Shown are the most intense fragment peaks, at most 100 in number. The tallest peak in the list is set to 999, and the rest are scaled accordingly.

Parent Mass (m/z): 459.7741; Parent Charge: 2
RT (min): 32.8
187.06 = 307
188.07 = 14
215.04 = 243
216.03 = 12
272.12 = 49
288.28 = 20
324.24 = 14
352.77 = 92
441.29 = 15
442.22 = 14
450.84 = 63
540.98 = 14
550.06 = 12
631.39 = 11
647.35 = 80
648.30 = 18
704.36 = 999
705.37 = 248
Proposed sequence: TLGPYVLR, 0.99
PTMs: none | Molecular formula: C43H71N11O11 | Monoisotopic mass: 917.5335 Da | Error: +0.2 ppm | Share of listed intensity explained: 94% | Bonds covered: 2 of 7 | Measured neutral mass: 917.534 Da | Order not fixed by the main ion series: T1-L2, P4-R8
Fragment assignments:
a2: 187.06
b2: 215.04
b3: 272.12
y6++: 352.77
precursor-H2O++: 450.84
y5: 647.35
y5 isotope: 648.30
y6: 704.36
y6 isotope: 705.37

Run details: Species of origin: Rattus norvegicus. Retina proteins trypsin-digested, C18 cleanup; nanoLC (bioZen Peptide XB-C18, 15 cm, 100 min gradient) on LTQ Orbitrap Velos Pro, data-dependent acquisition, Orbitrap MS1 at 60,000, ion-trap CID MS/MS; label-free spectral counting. Sample details: strain: Brown Norway; material: retina. For digestion, trypsin was used. Spectrometer: LTQ Orbitrap Velos. Fragments were measured at unit resolution, so match them within 0.5 m/z.